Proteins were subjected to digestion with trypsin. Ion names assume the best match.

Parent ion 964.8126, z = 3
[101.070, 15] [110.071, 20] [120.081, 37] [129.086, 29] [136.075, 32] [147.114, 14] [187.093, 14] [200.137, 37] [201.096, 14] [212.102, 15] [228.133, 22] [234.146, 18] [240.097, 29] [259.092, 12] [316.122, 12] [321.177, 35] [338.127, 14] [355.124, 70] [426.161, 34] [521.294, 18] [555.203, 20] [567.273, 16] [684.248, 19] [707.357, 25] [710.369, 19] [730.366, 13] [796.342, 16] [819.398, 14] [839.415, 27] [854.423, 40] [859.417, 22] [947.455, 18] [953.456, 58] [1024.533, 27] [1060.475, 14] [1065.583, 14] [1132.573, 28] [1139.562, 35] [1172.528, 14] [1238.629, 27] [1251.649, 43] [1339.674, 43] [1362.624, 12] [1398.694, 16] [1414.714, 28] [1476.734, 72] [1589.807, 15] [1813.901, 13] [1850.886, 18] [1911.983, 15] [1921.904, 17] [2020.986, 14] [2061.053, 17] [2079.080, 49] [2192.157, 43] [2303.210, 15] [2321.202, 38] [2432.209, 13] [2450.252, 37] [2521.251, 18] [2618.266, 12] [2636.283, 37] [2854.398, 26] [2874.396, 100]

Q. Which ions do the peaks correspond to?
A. y1 +K (147.114); y2 +S (234.146); y3 +S (321.177); y5 +SL (521.294); y7 +GE (707.357); y8 +F (854.423); y10 +AV (1024.533); y11 +D (1139.562); y12 +V (1238.629); y13 +T (1339.674); y14 +H (1476.734); y15 +L (1589.807); y19 (2079.080); y20 +L (2192.157); y21 +E (2321.202); y22 +E (2450.252); y24 +DA (2636.283); y14-NH3^2+ (730.366); y19-H2O (2061.053); y21-H2O (2303.210); b2-NH3 (240.097); b3-NH3 (355.124); b4-NH3 (426.161); b5-NH3 (555.203); b6-NH3 (684.248); b7-H2O (796.342); b10-H2O (1172.528); b12-H2O (1398.694); b14-NH3^2+ (819.398); b16-H2O (1850.886); b18-H2O (2020.986); a1 (101.070); int(EE) (259.092); imm(H) (110.071); imm(F) (120.081)

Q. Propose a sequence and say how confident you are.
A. QQDAEELFTQLLHTVDAVFGESLSSK
Chance of being right: 99%

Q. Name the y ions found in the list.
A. y1, y2, y3, y5, y7, y8, y10, y11, y12, y13, y14, y15, y19, y20, y21, y22 and y24.

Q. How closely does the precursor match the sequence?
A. -1.0 ppm, based on a calculated m/z of 964.8136.

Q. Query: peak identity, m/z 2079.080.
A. m/z 2079.080 represents y19, namely the last 19 residues (FTQLLHTVDAVFGESLSSK), charge 1+.